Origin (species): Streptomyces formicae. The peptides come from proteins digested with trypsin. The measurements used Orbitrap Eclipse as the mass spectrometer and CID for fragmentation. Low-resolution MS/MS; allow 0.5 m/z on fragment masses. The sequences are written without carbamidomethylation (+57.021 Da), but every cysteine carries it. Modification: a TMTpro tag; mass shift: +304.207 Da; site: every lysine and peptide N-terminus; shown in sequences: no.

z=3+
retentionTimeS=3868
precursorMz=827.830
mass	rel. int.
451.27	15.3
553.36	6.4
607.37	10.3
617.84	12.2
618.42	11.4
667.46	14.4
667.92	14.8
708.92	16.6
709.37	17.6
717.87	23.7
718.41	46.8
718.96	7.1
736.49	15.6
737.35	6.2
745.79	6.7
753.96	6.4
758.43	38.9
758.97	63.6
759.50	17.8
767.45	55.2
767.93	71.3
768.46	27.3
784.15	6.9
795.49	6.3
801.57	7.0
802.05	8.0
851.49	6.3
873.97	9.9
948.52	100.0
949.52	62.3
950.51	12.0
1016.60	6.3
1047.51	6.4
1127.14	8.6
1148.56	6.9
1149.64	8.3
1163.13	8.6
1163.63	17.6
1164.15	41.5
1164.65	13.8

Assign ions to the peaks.
451.27 → y1
553.36 → b5^2
607.37 → y3
617.84 → b6^2
667.46 → b7^2
708.92 → b8-18^2
718.41 → b8^2
736.49 → y4
737.35 → y4 iso1
758.43 → b9-18^2
767.93 → b9^2
851.49 → y5
873.97 → b11^2
948.52 → y6
949.52 → y6 iso1
1047.51 → y7
1148.56 → y8

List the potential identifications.
- TAKPVEVTVPDEGVK | very strong

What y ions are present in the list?
y1, y3, y4, y5, y6, y7 and y8.

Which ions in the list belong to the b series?
b5, b6, b7, b8, b9 and b11.

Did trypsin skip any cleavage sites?
Missed cleavages: none.